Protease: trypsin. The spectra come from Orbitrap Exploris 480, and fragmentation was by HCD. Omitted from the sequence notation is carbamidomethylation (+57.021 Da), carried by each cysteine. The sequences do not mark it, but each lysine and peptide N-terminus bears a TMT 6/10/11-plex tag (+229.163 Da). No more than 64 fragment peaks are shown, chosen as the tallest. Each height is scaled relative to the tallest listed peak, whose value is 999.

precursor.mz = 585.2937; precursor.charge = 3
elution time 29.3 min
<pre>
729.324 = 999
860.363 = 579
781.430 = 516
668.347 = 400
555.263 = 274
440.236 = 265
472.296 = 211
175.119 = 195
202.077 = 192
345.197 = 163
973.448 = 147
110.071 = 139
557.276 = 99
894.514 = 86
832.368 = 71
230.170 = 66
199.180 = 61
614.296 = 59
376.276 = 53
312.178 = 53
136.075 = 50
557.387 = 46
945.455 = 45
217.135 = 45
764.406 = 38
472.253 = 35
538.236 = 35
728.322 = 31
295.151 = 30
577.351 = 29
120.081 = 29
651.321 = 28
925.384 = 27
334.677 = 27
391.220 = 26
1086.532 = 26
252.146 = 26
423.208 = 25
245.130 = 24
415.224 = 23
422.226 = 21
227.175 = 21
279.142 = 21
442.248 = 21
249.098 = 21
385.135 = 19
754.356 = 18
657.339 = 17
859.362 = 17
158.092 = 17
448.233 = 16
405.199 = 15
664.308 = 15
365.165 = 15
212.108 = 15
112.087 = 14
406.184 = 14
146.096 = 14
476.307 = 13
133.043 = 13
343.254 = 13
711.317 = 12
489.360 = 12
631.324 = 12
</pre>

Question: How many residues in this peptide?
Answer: Length: 13 residues.

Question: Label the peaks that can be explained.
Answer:
y1 +R 175.119
y2 +H 312.178
y3 +Q 440.236
y4 +D 555.263
y5 +I 668.347
y5++ 334.677
y6 +L 781.430
y6++ 391.220
y7 +I 894.514
b1 +D 345.197
b2 +P 442.248
b3 +D 557.276
b4 +G 614.296
b5 +N(deam) 729.324
b6 +M 860.363
b7 +I 973.448
b8 +L 1086.532
y1-NH3 158.092
y2-NH3 295.151
y3-H2O 422.226
y3-NH3 423.208
y3-NH3++ 212.108
y4-NH3 538.236
y5-NH3 651.321
y6-NH3 764.406
b5-H2O 711.317
a6 832.368
a7 945.455
internal-IL-CO 199.180
internal-MI-CO 217.135
internal-IL 227.175
internal-MI 245.130
internal-PDGN(deam) 385.135
H immonium 110.071
R-NH3 immonium 112.087
whole tag 230.170

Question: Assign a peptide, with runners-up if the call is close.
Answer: DPDGN(deam)MILIDQHR, confident

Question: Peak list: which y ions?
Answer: y1, y2, y3, y4, y5, y6 and y7.

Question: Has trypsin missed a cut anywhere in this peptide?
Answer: Zero missed sites.